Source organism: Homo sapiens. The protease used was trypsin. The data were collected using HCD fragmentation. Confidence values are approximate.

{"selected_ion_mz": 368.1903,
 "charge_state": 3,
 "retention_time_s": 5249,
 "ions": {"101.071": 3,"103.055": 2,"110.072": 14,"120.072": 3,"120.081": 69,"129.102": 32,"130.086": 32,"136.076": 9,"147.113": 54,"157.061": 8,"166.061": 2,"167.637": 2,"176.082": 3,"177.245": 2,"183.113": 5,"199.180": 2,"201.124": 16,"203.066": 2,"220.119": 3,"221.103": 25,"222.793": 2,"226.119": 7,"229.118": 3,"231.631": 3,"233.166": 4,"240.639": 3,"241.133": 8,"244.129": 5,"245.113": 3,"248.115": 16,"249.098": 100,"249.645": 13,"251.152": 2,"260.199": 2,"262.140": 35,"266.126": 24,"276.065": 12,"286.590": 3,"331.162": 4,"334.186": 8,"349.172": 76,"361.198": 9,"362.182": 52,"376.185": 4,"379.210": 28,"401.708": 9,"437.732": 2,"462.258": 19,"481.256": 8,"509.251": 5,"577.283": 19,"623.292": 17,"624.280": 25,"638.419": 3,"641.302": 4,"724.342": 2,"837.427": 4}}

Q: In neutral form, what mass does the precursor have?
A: Applying (m/z − 1.00728) × 3 yields 1101.549 Da.

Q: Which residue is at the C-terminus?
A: Lysine (K).

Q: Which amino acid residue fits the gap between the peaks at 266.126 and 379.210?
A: Taking the difference yields 113.084, in agreement with leucine or isoleucine (L/I), residue mass 113.084.

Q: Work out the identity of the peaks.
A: a1 101.071, imm H 110.072, imm F 120.081, y1-H2O 129.102, y1-NH3 130.086, y1 147.113, int LS-H2O 183.113, int LS 201.124, int SD 203.066, int DL 229.118, y4++ 231.631, y2-H2O 244.129, y2-NH3 245.113, b2-H2O 248.115, b2-NH3 249.098, int HL 251.152, y2 262.140, b2 266.126, y3-H2O 331.162, y3 349.172, b3-H2O 361.198, precursor-H2O+++ 362.182, int LFD 376.185, b3 379.210, y4 462.258, b4-NH3 509.251, y5 577.283, b5-H2O 623.292, b5-NH3 624.280, b5 641.302, y6 724.342, y7 837.427

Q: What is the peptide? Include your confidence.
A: QHLFDLSDK
Certainty: near certain